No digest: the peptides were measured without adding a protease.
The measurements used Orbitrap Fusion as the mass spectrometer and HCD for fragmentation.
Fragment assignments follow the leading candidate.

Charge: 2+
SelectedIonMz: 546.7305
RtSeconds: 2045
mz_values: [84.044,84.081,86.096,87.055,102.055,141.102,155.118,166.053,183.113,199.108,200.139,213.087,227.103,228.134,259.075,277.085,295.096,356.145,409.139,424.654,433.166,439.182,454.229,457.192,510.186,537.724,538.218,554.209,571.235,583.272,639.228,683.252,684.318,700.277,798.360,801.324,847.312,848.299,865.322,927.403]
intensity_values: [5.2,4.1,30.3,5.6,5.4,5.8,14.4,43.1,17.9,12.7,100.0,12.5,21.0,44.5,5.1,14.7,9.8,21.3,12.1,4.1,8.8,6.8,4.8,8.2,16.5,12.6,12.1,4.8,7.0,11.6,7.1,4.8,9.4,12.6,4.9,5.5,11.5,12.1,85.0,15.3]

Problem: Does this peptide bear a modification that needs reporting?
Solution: Yes, list oxidation on M9.

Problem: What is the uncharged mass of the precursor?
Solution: The expression (m/z − 1.00728) × 2 evaluates to 1091.446 Da.

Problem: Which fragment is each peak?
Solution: a2 200.139 | y7 865.322 | b2 228.134 | y1 166.053 | imm L/I 86.096 | int PEE 356.145 | int PE 227.103 | y4 510.186 | b8 927.403 | y2-H2O 277.085 | int PE-CO 199.108 | precursor-H2O++ 537.724 | int PEETNE 700.277 | precursor-NH3++ 538.218 | y7-NH3 848.299 | y3 409.139 | b5 583.272 | y7-H2O 847.312 | y2 295.096 | b6 684.318 | int PEET 457.192 | y5 639.228 | int PEETN 571.235 | a1 87.055 | y7-CH4SO 801.324 | imm E 102.055 | imm E-H2O 84.044 | b7 798.360 | b4 454.229

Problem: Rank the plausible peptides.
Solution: NLPEETNEM(+15.99), probability 99%